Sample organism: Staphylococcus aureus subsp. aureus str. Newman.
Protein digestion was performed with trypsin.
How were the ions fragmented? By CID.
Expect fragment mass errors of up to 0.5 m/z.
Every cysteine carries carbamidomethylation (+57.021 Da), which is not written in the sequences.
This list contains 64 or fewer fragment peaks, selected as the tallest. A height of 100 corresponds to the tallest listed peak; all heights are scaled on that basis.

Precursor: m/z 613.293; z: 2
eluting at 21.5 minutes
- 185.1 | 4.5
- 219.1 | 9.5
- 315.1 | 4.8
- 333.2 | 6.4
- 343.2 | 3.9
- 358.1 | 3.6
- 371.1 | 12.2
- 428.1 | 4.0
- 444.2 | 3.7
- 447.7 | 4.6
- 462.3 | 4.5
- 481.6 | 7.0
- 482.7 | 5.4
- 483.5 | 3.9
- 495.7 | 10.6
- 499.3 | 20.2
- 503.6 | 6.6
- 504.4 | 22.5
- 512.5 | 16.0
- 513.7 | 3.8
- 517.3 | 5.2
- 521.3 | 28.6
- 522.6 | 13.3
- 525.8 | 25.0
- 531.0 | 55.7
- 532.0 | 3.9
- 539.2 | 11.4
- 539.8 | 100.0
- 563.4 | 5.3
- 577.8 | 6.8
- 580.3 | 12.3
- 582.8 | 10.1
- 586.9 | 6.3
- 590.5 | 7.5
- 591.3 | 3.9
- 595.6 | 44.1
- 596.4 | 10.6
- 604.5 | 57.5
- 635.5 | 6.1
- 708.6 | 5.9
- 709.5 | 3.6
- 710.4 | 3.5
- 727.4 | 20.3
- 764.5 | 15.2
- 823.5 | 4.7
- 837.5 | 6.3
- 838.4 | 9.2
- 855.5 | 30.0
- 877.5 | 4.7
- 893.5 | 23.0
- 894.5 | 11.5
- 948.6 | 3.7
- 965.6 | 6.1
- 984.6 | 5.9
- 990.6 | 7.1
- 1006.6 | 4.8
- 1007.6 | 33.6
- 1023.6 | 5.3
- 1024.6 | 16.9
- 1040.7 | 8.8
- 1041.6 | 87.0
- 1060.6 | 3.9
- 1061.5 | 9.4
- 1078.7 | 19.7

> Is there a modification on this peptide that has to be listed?
Yes, it carries a heavy SILAC label on K6.

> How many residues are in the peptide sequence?
Peptide length = 11 residues.

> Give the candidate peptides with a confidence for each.
AIGEQK[+8.0142]EENAE (confident)

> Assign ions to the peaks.
219.1  y2
333.2  y3
462.3  y4
727.4  y6
855.5  y7
984.6  y8
1041.6  y9
521.3  y9^2+
185.1  b2
371.1  b4
499.3  b5
635.5  b6
764.5  b7
893.5  b8
1007.6  b9
504.4  b9^2+
1078.7  b10
539.8  b10^2+
315.1  y3-18
444.2  y4-18
837.5  y7-18
838.4  y7-17
1023.6  y9-18
1024.6  y9-17
512.5  y9-18^2+
990.6  b9-17
1060.6  b10-18
1061.5  b10-17
531.0  b10-18^2+
343.2  a4
604.5  p-18^2+
894.5  b8 M+1

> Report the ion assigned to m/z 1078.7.
At m/z 1078.7: b10, corresponding to the first 10 residues (AIGEQKEENA), charge 1+.

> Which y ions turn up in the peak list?
y2, y3, y4, y6, y7, y8 and y9.

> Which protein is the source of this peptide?
Large ribosomal subunit protein uL10 (rplJ, A6QEJ1), residues 156 to 166.